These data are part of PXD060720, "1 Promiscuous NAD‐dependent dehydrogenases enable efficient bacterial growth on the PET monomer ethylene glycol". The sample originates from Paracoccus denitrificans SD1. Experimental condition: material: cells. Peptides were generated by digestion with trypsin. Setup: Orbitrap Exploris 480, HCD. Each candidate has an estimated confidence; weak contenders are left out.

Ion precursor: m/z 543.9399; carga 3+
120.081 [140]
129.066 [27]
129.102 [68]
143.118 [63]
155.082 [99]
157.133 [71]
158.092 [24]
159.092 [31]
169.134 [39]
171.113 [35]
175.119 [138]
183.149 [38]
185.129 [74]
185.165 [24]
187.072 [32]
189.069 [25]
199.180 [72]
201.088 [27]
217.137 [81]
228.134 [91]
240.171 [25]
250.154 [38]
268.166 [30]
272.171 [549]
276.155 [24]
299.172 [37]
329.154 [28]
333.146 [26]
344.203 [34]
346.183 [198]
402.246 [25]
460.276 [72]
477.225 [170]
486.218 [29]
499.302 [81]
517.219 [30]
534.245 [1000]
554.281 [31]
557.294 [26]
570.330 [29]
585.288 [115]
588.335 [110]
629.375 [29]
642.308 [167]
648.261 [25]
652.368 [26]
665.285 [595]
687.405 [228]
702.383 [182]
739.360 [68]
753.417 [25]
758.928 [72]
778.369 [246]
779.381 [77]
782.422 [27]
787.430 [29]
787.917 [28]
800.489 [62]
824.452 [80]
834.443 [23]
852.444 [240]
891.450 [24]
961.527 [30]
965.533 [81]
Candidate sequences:
  AN[Deamidated]GLEVGPILMGMGNR: firm, 98%
Calculated mass: 1628.8014 Da | Precursor mass error: -2.2 ppm | Intensity explained: 58% | Backbone bonds with an ion: 11 of 15 | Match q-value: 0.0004 | Protein's organism: Paracoccus denitrificans | Observed mass: 1628.798 Da | Stretches of unproven order: A1-N2, G3-E5, G14-N15
Fragment annotation:
- 143.118: internal-GL-CO
- 155.082: internal-GP
- 158.092: y1-NH3
- 171.113: internal-GL
- 175.119: y1
- 187.072: b2
- 189.069: internal-MG
- 268.166: internal-GPI
- 329.154: y3-NH3
- 333.146: y6++
- 346.183: y3
- 477.225: y4
- 486.218: b5
- 517.219: y5-NH3
- 534.245: y5
- 557.294: a6
- 585.288: b6
- 642.308: b7
- 648.261: y6-NH3
- 665.285: y6
- 739.360: b8
- 778.369: y7
- 824.452: a9
- 834.443: b9-H2O
- 852.444: b9
- 891.450: y8
- 965.533: b10